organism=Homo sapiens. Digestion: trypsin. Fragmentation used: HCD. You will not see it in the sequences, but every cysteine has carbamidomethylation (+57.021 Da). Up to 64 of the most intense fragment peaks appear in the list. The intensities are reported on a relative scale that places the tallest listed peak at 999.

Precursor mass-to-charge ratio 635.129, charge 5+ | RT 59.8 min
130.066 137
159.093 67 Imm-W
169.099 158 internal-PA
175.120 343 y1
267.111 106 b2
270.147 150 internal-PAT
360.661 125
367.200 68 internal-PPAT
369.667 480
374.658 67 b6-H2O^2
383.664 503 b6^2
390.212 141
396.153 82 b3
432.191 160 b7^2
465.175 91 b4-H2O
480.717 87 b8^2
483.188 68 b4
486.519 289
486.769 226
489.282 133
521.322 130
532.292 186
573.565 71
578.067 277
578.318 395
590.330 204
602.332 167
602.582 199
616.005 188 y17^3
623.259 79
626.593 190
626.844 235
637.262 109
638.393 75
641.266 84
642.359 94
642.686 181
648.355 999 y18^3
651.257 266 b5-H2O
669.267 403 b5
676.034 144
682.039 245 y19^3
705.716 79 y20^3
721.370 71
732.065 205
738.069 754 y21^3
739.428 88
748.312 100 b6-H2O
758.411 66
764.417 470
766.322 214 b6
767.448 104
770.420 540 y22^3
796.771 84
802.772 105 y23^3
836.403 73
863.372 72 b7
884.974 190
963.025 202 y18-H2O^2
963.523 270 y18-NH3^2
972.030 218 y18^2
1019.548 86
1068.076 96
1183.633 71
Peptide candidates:
1. EHESWPPPPATPGAGGLAVRTFVSHFRDR	very likely, 90%
Chemical formula: C143H211N43O40; Calculated mass: 3170.5798 Da; Intensity explained: 53%; Bond coverage: 12 of 28; Species: Homo sapiens; Measured neutral mass: 3170.609 Da; Order not fixed by the main ion series: E1-H2, G13-D28